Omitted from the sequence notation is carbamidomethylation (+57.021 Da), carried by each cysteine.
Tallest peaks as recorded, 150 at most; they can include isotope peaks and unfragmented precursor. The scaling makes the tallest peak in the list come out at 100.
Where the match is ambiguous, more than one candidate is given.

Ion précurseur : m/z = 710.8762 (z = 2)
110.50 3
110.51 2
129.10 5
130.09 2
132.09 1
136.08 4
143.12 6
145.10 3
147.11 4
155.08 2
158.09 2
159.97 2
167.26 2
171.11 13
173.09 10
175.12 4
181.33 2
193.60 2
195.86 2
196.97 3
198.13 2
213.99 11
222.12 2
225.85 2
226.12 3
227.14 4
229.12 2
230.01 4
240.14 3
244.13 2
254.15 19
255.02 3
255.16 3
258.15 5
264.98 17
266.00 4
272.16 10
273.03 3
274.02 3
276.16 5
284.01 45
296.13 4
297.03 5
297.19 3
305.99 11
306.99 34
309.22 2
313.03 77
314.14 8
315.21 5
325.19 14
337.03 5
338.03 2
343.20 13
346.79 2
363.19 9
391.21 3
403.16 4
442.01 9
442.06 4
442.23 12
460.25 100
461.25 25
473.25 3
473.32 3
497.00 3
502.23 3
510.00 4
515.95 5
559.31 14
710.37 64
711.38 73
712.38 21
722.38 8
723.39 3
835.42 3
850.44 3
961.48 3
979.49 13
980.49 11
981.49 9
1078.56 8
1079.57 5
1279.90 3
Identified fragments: y1 +K = 147.11, y2 +E = 276.16, y3 +S = 363.19, y4 +P = 460.25, y5 +V = 559.31, y6 +Y = 722.38, y7 +Q = 850.44, y8 +E = 979.49, y9 +V = 1078.56, b2 +VA = 171.11, b3 +T = 272.16, b4 +A = 343.20, y1-H2O = 129.10, y1-NH3 = 130.09, y2-H2O = 258.15, y4-H2O = 442.23, y8-H2O = 961.48, b3-H2O = 254.15, b4-H2O = 325.19, a2 = 143.12, a4 = 315.21, int. AT-CO = 145.10, int. AT-H2O = 155.08, int. AT = 173.09, int. ATA-H2O = 226.12, int. VE = 229.12, int. ATA = 244.13, int. PSE-H2O = 296.13, int. PSE = 314.14, Imm-Y = 136.08, b3-H2O 13C = 255.16, y4 13C = 461.25, y6 13C = 723.39, y8 13C = 980.49, y8 13C2 = 981.49, y9 13C = 1079.57
Top hit: VATAVEQYVPSEK (secure, 99%)
Elemental formula: C63H101N15O22; Explained intensity: 43%; Protein: Transmembrane protein 59 (TMEM59, Q9BXS4); Position in protein: 261-273; Organism: Homo sapiens; Measured neutral mass: 1419.738 Da; Residues whose order the peaks leave open: V1-A2

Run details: The origin of the sample is Homo sapiens. The method of fragmentation was HCD.